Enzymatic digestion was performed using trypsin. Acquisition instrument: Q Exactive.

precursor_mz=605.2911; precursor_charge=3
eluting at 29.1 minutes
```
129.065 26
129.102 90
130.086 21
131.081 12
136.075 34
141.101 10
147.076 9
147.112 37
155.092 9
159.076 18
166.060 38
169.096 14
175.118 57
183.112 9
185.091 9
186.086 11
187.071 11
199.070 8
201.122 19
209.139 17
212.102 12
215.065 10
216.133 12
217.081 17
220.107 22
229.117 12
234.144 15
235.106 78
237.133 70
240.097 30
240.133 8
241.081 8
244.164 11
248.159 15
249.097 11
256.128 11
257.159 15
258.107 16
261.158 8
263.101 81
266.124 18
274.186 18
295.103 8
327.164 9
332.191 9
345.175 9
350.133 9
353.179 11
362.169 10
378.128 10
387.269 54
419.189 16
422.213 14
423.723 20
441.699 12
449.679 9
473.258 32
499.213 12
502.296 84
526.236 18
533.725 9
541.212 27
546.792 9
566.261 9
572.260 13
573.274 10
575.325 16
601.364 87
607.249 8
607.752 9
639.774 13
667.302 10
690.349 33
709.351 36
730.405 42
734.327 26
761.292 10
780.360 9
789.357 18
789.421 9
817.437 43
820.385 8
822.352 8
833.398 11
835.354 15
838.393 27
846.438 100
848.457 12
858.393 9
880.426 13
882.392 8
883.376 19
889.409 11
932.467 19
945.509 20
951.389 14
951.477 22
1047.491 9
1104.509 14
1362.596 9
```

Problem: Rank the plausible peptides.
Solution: VHSKEEGDDSEVDIVR (99%)

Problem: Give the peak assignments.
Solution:
mz,ion
175.118,y1
274.186,y2
387.269,y3
502.296,y4
601.364,y5
730.405,y6
817.437,y7
932.467,y8
1047.491,y9
1104.509,y10
1362.596,y12
789.357,y14^2+
237.133,b2
882.392,b8
441.699,b8^2+
499.213,b9^2+
607.249,b11^2+
257.159,y2-NH3
780.360,y14-H2O^2+
533.725,b10-H2O^2+
209.139,a2
327.164,int SKE-H2O
345.175,int SKE
607.752,b11^2+ M+1

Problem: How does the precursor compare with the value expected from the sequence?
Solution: Referenced to the computed m/z of 605.2903, the error is +1.4 ppm.

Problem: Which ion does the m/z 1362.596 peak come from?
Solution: m/z 1362.596 corresponds to y12, i.e. the last 12 residues (EEGDDSEVDIVR), charge 1+.